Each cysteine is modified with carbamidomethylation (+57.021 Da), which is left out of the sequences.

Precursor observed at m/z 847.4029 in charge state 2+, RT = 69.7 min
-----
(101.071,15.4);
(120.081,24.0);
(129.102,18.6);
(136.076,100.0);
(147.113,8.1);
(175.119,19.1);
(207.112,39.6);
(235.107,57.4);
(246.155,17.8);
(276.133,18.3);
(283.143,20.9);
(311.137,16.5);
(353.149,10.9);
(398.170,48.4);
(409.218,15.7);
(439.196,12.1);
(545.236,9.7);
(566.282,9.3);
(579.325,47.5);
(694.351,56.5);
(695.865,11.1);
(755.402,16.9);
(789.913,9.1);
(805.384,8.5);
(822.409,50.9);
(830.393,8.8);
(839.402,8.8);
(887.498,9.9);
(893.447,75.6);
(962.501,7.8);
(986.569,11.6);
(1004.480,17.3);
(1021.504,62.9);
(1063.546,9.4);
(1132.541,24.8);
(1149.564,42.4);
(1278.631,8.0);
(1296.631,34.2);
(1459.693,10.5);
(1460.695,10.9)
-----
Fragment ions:
175.119: y1 +R
246.155: y2 +A
409.218: y3 +Y
579.325: y5 +GL
694.351: y6 +N(deam)
822.409: y7 +Q
893.447: y8 +A
1021.504: y9 +Q
1149.564: y10 +Q
1296.631: y11 +F
1459.693: y12 +Y
235.107: b2 +AY
398.170: b3 +Y
545.236: b4 +F
805.384: y7-NH3
1004.480: y9-NH3
1132.541: y10-NH3
207.112: a2
276.133: int. FQ
283.143: int. YF-CO
311.137: int. YF
439.196: int. YFQ
101.071: imm(Q)
120.081: imm(F)
136.076: imm(Y)
1460.695: y12 isotope
Proposed peptide: AYYFQQAQN(deam)GLYAR (confident, 99%)
Theoretical neutral mass: 1692.7896 Da
Mass error: +1.0 ppm
Share of listed intensity explained: 85%
Cleavages seen: 11 of 13
Measured neutral mass: 1692.791 Da
Residues the ladder does not order: A1-Y2, G10-L11

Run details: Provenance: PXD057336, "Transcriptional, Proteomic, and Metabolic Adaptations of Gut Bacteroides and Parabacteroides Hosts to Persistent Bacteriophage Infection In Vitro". Peptides were produced with trypsin as the protease. Setup: Orbitrap Exploris 480, HCD.